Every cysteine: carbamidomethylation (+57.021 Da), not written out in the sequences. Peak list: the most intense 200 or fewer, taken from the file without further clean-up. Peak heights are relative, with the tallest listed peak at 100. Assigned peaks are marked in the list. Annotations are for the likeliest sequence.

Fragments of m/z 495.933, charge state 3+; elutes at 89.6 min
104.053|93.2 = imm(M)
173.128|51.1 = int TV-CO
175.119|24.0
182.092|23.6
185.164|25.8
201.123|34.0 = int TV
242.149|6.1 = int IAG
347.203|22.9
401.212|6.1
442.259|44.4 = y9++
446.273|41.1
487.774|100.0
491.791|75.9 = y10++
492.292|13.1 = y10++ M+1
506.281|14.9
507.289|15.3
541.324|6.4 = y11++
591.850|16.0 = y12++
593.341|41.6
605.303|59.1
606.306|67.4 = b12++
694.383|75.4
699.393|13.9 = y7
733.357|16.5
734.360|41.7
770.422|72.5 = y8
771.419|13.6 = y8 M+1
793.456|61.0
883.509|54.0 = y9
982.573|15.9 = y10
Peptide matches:
1. DGMTVVIAGRPNAGK	confident
Calculated monoisotopic mass: 1484.7769 Da
Intensity explained: 50%
Bond coverage: 7 of 14
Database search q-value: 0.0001
Observed mass: 1484.777 Da
Residues whose order the peaks leave open: D1-M3, G9-N12, A13-K15

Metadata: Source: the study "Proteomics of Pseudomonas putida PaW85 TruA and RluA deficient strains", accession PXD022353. Organism: Pseudomonas putida KT2440. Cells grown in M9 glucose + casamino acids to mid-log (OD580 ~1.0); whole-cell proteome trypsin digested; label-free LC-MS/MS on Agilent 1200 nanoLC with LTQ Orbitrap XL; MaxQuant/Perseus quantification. Experimental condition: strain: PaW85 (KT2440 isogenic); material: whole cells; genotype: truA deletion; medium: M9 glucose + casamino acids; time: mid-log phase. For digestion, trypsin was used. Spectra were acquired on LTQ Orbitrap XL.